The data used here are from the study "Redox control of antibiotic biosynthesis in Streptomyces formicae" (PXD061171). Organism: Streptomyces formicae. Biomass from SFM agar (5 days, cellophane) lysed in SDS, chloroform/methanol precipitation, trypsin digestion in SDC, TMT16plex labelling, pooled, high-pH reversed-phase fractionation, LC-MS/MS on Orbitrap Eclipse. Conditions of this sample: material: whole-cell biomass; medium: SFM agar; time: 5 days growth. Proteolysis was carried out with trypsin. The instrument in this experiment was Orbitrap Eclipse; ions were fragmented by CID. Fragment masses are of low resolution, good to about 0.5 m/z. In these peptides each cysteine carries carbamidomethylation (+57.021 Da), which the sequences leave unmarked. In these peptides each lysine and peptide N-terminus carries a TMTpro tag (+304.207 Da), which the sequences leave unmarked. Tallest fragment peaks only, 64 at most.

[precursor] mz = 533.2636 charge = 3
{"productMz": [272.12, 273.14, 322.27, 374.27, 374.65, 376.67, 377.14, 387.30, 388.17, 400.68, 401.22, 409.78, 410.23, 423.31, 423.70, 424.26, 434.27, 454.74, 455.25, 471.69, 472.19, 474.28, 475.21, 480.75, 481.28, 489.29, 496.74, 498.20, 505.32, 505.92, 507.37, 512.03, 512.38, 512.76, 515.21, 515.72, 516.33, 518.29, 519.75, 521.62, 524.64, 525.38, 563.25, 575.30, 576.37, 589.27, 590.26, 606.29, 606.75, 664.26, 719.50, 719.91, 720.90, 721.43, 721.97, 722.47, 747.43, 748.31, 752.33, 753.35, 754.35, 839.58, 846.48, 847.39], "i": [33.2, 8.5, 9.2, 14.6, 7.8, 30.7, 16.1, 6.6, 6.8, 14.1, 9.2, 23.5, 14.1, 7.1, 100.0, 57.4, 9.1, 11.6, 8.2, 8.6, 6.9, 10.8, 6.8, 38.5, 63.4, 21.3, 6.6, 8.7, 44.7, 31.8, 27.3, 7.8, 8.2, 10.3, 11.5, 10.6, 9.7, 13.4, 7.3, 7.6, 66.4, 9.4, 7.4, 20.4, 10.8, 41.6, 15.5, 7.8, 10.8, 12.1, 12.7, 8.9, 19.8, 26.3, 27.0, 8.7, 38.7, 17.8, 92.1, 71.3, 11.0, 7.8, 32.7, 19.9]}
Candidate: NGVDGVYDSDPR (99%)
Molecular formula: C61[13C]7H105N17[15N]2O25
Source protein: Uridylate kinase (pyrH, A0A291QGT2)
Position in protein: 172-183
Residues the ladder does not order: N1-V3, P11-R12
Assigned peaks: [(272.12, "y2"), (376.67, "y6 2+"), (387.30, "y3"), (423.70, "b6 2+"), (454.74, "y8 2+"), (474.28, "y4"), (505.32, "b7 2+"), (512.38, "y9 2+"), (563.25, "b8 2+"), (575.30, "b3"), (589.27, "y5"), (606.29, "b9 2+"), (747.43, "b5"), (748.31, "b5 13C"), (752.33, "y6"), (846.48, "b6"), (847.39, "b6 13C")]